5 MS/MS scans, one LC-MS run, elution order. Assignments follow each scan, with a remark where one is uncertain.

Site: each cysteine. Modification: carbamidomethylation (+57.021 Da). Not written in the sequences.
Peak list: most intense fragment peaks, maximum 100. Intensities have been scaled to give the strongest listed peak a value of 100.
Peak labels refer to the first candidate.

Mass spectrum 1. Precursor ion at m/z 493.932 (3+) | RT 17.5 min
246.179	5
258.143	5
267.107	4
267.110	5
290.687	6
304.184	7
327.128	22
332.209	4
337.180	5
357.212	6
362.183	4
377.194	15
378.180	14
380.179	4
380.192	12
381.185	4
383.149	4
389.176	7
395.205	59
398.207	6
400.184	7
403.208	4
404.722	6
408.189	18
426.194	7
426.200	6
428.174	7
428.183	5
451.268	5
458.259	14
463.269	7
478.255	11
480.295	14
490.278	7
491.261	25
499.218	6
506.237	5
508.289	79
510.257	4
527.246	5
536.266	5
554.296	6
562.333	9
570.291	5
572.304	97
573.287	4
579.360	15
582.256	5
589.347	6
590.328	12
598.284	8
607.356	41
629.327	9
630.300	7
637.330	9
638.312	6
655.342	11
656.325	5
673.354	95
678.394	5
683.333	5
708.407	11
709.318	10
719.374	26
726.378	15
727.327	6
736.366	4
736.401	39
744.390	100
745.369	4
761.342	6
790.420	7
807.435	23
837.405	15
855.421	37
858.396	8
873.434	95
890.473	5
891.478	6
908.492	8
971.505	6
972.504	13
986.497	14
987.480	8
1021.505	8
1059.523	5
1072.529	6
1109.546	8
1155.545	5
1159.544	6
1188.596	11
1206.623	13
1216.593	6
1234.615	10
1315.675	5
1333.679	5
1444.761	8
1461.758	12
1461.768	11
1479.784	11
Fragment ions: y2 +VK at 246.18; y3 +E[Dehydrated] at 357.21; y4 +T at 458.26; y5 +N at 572.30; y6 +T at 673.35; y6^2+ at 337.18; y7 +A at 744.39; y8 +E at 873.43; y9 +V at 972.50; b2 +KE at 258.14; b3 +H at 395.21; b4 +L at 508.29; b5 +V at 607.36; b5^2+ at 304.18; b6 +E at 736.40; b7 +A at 807.44; b8 +T at 908.49; b11 +NTE[Dehydrated] at 1234.62; b12 +V at 1333.68; y5-H2O at 554.30; y6-H2O at 655.34; y6-NH3 at 656.33; y7-H2O at 726.38; y8-H2O at 855.42; b3-H2O at 377.19; b3-NH3 at 378.18; b4-H2O at 490.28; b4-NH3 at 491.26; b5-H2O at 589.35; b5-NH3 at 590.33; b6-NH3 at 719.37; b7-NH3 at 790.42; b8-H2O at 890.47; b11-H2O at 1216.59; b12-H2O at 1315.68; a4 at 480.30; a5 at 579.36; a6 at 708.41; p at 1479.78; int EH at 267.11; int NTE[Dehydrated] at 327.13; int EHL-H2O at 362.18; int EHL at 380.19; int NTE[Dehydrated]V at 426.20
Putative peptide: KEHLVEATNTE[Dehydrated]VK
Posterior probability: 0.45
Runners-up: KEHLVEATNT[Dehydrated]EVK (0.40)
Too few site-determining ions to place the modification firmly.

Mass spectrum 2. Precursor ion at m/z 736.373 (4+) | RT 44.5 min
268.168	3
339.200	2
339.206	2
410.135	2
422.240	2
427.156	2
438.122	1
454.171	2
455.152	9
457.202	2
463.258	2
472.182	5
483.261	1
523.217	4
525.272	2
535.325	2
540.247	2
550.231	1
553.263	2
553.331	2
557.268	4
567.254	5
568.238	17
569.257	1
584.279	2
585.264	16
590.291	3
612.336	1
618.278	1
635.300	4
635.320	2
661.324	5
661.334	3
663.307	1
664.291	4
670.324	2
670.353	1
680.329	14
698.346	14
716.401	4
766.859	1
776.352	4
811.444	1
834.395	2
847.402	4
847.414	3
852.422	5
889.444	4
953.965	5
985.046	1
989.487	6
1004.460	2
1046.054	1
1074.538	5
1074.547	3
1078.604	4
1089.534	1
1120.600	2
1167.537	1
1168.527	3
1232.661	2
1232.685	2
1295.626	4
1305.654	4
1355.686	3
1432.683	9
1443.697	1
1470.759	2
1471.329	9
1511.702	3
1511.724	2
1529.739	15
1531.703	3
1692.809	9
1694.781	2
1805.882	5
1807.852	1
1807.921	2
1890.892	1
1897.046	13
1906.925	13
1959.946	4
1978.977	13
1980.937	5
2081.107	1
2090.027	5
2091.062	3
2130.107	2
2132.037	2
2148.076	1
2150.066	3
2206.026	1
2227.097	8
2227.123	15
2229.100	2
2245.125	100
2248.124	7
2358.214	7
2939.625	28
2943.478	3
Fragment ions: y5 at 590.29; y6 +A at 661.32; y7 +D at 776.35; y8 +I at 889.44; y9 +D at 1004.46; y10 +Y at 1167.54; y11 +K at 1295.63; y12 +H at 1432.68; y13 +P at 1529.74; y14 +Y at 1692.81; y15 +L at 1805.88; y16 +T at 1906.93; y16^2+ at 953.97; y17^2+ +A at 989.49; y18 +I at 2091.06; y19 +G at 2148.08; y19^2+ at 1074.54; y20 +P at 2245.13; y21 +I at 2358.21; b4 at 472.18; b5 +L at 585.26; b6 +I at 698.35; b8 +PG at 852.42; y13-H2O at 1511.72; y17-H2O at 1959.95; y20-H2O at 2227.12; b4-H2O at 454.17; b4-NH3 at 455.15; b5-H2O at 567.25; b5-NH3 at 568.24; b6-H2O at 680.33; b12-H2O at 1232.66; b19-NH3 at 2150.07; a5 at 557.27; a6 at 670.35; int IPG at 268.17; int PGIA at 339.21; int PGIATL at 553.33
Putative peptide: Q[Deamidated]NNNLIPGIATLYPHKYDIDANNQSK
Posterior probability: 0.30
Runners-up: QN[Deamidated]NNLIPGIATLYPHKYDIDANNQSK (0.25); QNN[Deamidated]NLIPGIATLYPHKYDIDANNQSK (0.25); QNNN[Deamidated]LIPGIATLYPHKYDIDANNQSK (0.20)
Too few site-determining ions to place the modification firmly.

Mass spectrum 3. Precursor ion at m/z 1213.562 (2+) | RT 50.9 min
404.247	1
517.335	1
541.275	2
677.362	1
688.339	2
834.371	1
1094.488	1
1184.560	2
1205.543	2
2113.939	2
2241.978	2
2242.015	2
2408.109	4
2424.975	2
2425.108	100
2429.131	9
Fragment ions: y4 at 404.25; y5 +L at 517.34; y6 +C at 677.36; y10 at 1184.56; b5 at 541.28; b6 +F at 688.34; b9 +YEN at 1094.49; b7-NH3 at 834.37; p at 2425.11
Putative peptide: LAQNNFYENFTENYCLGISK picked at isotope +1
Posterior probability: 0.75
Runners-up: LAQNNFYEN[Deamidated]FTENYCLGISK (0.10)
A deamidated peptide is hard to tell from a heavier isotope of the unmodified one.

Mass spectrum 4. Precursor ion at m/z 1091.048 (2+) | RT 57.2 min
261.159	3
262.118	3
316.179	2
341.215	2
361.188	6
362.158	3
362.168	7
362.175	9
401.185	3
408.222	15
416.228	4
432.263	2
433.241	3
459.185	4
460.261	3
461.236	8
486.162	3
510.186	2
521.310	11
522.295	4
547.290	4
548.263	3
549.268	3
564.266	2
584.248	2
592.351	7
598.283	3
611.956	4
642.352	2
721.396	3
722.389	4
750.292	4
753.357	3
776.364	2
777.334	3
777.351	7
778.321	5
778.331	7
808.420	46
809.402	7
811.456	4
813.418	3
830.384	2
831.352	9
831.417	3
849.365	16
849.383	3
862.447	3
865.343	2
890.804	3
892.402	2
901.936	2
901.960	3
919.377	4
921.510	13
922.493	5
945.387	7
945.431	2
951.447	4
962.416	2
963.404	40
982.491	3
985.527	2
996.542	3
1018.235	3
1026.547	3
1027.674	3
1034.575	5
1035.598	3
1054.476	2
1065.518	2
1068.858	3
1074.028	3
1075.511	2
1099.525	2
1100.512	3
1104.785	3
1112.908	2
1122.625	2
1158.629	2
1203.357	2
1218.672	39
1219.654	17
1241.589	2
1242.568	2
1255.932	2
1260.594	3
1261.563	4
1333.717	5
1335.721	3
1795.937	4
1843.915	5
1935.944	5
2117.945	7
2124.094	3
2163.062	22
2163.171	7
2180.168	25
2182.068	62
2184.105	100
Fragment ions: y2 +NK at 261.16; y3 +F at 408.22; y4 +I at 521.31; y5 +A at 592.35; y6 +E at 721.40; y7 +S at 808.42; y8 +I at 921.51; y9 +L at 1034.58; y11 +PS at 1218.67; b3 +VFN[Deamidated] at 362.17; b4 +V at 461.24; b5 +S at 548.26; b7 +DN[Deamidated] at 778.32; b8 +A at 849.37; b9 +N at 963.40; b12 +PSL at 1260.59; y17-NH3^2+ at 901.94; b8-H2O at 831.35; b9-H2O at 945.39; b12-H2O at 1242.57; a4 at 433.24
Putative peptide: VFN[Deamidated]VSDN[Deamidated]ANPSLISEAIFNK
Posterior probability: 0.40
Runners-up: VFN[Deamidated]VSDNAN[Deamidated]PSLISEAIFNK (0.40); VFNVSDN[Deamidated]AN[Deamidated]PSLISEAIFNK (0.15)
Too few site-determining ions to place the modification firmly.

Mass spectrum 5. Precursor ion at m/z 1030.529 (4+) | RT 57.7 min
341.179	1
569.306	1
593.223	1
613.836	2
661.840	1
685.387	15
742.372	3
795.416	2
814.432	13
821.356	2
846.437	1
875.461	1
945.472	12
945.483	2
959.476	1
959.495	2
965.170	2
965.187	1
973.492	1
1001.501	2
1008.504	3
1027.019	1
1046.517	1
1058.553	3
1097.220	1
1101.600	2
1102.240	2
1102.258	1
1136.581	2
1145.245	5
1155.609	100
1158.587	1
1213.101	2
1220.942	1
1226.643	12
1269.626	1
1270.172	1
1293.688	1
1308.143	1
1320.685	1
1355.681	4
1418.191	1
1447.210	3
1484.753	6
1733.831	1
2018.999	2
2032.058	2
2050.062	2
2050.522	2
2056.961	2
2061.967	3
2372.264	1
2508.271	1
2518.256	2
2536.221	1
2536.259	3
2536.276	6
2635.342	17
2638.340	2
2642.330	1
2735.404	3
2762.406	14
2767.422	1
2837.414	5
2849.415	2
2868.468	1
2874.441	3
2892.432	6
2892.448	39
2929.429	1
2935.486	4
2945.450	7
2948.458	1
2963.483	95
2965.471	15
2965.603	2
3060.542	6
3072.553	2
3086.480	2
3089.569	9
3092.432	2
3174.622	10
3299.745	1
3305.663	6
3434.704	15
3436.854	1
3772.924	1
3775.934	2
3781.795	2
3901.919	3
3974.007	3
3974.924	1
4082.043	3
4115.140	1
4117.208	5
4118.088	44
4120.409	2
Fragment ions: y6 at 685.39; y7 +E at 814.43; y8 +M at 945.47; y9 +I at 1058.55; y10 +P at 1155.61; y11 +A at 1226.64; y11^2+ at 613.84; y12 +E at 1355.68; y13^2+ +Q at 742.37; y27 at 3072.55; b5 at 593.22; b9 at 1046.52; b15 at 1733.83; b22 at 2536.28; b23 +V at 2635.34; b25 +QE at 2892.45; b26 +A at 2963.48; b27 +P at 3060.54; b29^3+ +IM at 1102.24; b30^3+ +E at 1145.25; b33 +PEL at 3772.92; y10-H2O^2+ at 569.31; b22-H2O at 2518.26; b25-H2O at 2874.44; b26-H2O at 2945.45; a22 at 2508.27; a26 at 2935.49; p at 4118.09
Putative peptide: FSDNENLIIKFPDAEGNIKNYIVQEAPIMEPELQAK picked at isotope +1
Posterior probability: 0.45
Runners-up: FSDNENLIIKFPDAEGNIKNYIVQ[Deamidated]EAPIMEPELQAK (0.45)
A deamidated peptide is hard to tell from a heavier isotope of the unmodified one.

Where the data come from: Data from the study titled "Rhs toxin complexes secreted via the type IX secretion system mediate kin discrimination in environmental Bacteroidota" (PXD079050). The sample was taken from Chryseobacterium nematophagum. Sample conditions: material: culture supernatant (secreted proteins); genotype: wild type; time: overnight culture; extract: TCA precipitation. Proteins were cut into peptides with trypsin. MS/MS acquired on timsTOF HT.